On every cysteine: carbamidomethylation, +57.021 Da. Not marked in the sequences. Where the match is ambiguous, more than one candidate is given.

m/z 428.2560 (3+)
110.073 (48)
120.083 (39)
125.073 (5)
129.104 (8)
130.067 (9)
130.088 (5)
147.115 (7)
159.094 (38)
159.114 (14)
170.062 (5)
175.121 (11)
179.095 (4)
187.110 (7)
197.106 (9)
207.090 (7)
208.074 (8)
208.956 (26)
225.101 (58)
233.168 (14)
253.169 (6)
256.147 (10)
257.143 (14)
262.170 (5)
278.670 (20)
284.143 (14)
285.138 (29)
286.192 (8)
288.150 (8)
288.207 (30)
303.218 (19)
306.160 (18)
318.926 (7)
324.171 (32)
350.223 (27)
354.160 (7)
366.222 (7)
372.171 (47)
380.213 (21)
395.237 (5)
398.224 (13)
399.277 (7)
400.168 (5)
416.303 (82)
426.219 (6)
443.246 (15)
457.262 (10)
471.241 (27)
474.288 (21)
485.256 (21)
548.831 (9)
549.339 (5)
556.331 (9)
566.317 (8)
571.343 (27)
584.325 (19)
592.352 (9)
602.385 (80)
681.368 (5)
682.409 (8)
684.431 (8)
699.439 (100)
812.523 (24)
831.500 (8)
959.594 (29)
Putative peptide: VSHFLPWIKR, near certain, 99%
Molecular formula: C63H95N17O12 | Calculated monoisotopic mass: 1281.7346 Da | Error: +9.0 ppm | Bonds covered: 9 of 9 | Protein's organism: Homo sapiens | Residues the ladder does not order: none
What each peak is:
immonium H 110.07
immonium F 120.08
immonium W 159.09
a2 159.11
y1 175.12
b2 187.11
internal-SH-CO 197.11
internal-SH-H2O 207.09
internal-SH 225.10
internal-PW-CO 256.15
internal-HF-CO 257.14
internal-PW 284.14
internal-HF 285.14
y2-NH3 286.19
y2 303.22
b3-H2O 306.16
b3 324.17
y5++ 350.22
internal-SHF-H2O 354.16
y8+++ 366.22
internal-SHF 372.17
y9+++ 395.24
internal-HFL 398.22
y3-NH3 399.28
y3 416.30
a4 443.25
b4 471.24
internal-SHFL 485.26
y8++ 548.83
a5 556.33
b5-H2O 566.32
b5 584.33
y9++ 592.35
y4 602.39
y5-NH3 682.41
y5 699.44
y6 812.52
y7 959.59

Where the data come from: Sample organism: Homo sapiens. Protease: trypsin. Ion dissociation was performed by HCD.